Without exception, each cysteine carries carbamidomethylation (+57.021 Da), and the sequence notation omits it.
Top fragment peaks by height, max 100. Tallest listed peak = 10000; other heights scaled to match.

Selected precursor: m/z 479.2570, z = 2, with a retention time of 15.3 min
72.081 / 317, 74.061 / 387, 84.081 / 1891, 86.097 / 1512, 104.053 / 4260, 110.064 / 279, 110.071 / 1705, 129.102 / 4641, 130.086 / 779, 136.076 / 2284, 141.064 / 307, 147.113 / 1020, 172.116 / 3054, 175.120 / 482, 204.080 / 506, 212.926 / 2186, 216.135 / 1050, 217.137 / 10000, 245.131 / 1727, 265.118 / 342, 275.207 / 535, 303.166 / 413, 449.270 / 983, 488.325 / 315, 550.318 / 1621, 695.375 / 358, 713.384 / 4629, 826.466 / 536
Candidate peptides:
1. MLYTSSKK [0.99]
Modifications: none | Elemental formula: C42H72N10O13S | Theoretical neutral mass: 956.5001 Da | Matched intensity: 81% | Bond coverage: 6 of 7 | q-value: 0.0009 | From protein: ADF-H domain-containing protein (DPMN_051335, A0A9D4CIT1)
Peak labels:
74.061: imm(T)
84.081: imm(K-NH3)
86.097: imm(L/I)
104.053: imm(M)
129.102: y1-H2O
130.086: y1-NH3
136.076: imm(Y)
147.113: y1
216.135: y4-H2O++
217.137: a2
245.131: b2
265.118: int(YT)
275.207: y2
303.166: int(SSK)
449.270: y4
550.318: y5
695.375: y6-H2O
713.384: y6
826.466: y7

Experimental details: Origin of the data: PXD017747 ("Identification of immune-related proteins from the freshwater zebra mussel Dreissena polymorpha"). Organism of origin: Dreissena polymorpha. The enzyme used for digestion was trypsin. Instrument = Q Exactive HF.